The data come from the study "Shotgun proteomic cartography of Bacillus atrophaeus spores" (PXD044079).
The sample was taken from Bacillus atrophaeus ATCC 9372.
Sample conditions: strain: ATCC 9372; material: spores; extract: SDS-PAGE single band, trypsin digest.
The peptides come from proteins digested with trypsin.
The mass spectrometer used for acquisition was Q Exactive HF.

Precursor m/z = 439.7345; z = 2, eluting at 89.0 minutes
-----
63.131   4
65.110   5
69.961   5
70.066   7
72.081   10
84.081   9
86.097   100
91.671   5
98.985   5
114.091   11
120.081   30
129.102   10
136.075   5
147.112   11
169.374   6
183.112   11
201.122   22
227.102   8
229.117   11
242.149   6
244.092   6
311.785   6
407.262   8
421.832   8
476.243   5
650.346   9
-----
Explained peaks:
| m/z | ion |
|---|---|
| 84.08 | imm(K-NH3) |
| 86.10 | imm(L/I) |
| 120.08 | imm(F) |
| 129.10 | y1-H2O |
| 147.11 | y1 |
| 201.12 | a2 |
| 229.12 | b2 |
| 244.09 | int DAG |
| 407.26 | y3 |
| 650.35 | y6 |
Proposed peptides: {"LDAGDFLK": "90%"}
Mods: none
Chemical formula: C40H63N9O13
Mass error: -0.1 ppm
Cleavages seen: 3 of 7
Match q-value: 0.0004
Protein match: 4-deoxy-L-threo-5-hexosulose-uronate ketol-isomerase (kduI, A0ABM5LXV4)
Neutral mass: 877.454 Da
Residues the ladder does not order: L1-D2, A3-D5, F6-L7